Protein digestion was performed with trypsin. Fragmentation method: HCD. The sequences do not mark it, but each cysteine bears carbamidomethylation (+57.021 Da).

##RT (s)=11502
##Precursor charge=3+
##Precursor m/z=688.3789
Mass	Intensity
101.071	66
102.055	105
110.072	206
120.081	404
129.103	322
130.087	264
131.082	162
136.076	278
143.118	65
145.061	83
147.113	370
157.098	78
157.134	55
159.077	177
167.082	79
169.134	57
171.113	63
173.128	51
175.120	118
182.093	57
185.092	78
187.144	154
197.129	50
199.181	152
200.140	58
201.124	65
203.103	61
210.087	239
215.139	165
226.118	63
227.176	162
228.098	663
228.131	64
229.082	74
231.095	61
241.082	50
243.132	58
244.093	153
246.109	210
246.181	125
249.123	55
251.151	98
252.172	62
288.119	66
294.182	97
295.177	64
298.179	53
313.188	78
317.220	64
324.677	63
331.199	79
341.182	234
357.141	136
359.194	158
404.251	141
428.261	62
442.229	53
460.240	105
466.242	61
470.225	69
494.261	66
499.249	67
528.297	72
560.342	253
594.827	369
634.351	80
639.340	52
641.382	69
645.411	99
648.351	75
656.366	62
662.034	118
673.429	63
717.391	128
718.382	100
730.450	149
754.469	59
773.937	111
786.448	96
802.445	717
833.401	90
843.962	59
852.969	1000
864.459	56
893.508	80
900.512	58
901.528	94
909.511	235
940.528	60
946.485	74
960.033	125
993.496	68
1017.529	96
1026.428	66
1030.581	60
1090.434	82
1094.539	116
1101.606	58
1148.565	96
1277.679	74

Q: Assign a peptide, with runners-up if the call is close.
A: (+43.01)-TTLTGLRPGTEYGIGVSAVK
Match confidence: high
Alternatives: none close

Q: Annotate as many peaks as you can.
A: 852.969 y17^2 | 802.445 y16^2 | 228.098 b2-18 | 147.113 y1 | 129.103 y1-18 | 136.076 imm Y | 130.087 y1-17 | 560.342 y6 | 909.511 y18^2 | 341.182 b3-18 | 246.109 b2 | 159.077 int. TG | 215.139 int. TL | 131.082 int. TG-28 | 359.194 b3 | 187.144 int. TL-28 | 730.450 y8 | 404.251 y4 | 717.391 y14^2 | 246.181 y2 | 960.033 y19^2 | 773.937 y15^2 | 102.055 imm E | 460.240 b4 | 786.448 b7 | 145.061 b1 | 893.508 y9 | 331.199 a3 | 157.098 int. GV | 1277.679 y13 | 499.249 b5-18 | 288.119 int. GTE | 143.118 int. GL-28 | 317.220 y3 | 673.429 y7 | 171.113 int. GL | 428.261 int. TGLR | 940.528 b9 | 843.962 y17-18^2 | 900.512 y18-18^2 | 442.229 b4-18 | 639.340 y13^2 | 197.129 int. TL-18

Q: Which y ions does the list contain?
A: y1, y2, y3, y4, y6, y7, y8, y9, y13, y14, y15, y16, y17, y18 and y19.